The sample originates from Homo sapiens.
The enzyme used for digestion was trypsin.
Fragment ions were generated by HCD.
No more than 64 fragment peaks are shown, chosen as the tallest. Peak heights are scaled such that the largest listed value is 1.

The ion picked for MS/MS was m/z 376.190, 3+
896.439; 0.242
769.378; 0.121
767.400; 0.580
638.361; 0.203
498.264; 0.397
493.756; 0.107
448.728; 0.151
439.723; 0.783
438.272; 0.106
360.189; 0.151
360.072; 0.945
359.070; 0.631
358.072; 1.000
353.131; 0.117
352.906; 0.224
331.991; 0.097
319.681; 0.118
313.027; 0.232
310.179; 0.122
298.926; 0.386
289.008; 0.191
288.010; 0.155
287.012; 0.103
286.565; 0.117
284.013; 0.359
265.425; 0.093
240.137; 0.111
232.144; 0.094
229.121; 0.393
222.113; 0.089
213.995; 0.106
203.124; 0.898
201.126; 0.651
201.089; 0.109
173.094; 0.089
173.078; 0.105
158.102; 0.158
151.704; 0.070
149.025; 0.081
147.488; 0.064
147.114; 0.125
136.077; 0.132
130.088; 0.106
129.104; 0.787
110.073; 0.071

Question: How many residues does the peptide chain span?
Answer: It has 9 residues.

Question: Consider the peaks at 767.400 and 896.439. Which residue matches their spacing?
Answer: The gap comes to 129.039. The residue that fits is glutamine (Q) with deamidation, residue mass 129.043.

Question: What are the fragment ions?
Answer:
203.124 a2
129.104 y1-H2O
439.723 y7-H2O^2+
767.400 y6
498.264 y8^2+
896.439 y7
638.361 y5
448.728 y7^2+
136.077 immonium Y
147.114 y1
310.179 y2
319.681 y5^2+
438.272 y3
130.088 y1-NH3

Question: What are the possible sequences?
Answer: MVQ[+0.9840]EAEKYK, high

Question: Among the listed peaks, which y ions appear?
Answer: y1, y2, y3, y5, y6, y7 and y8.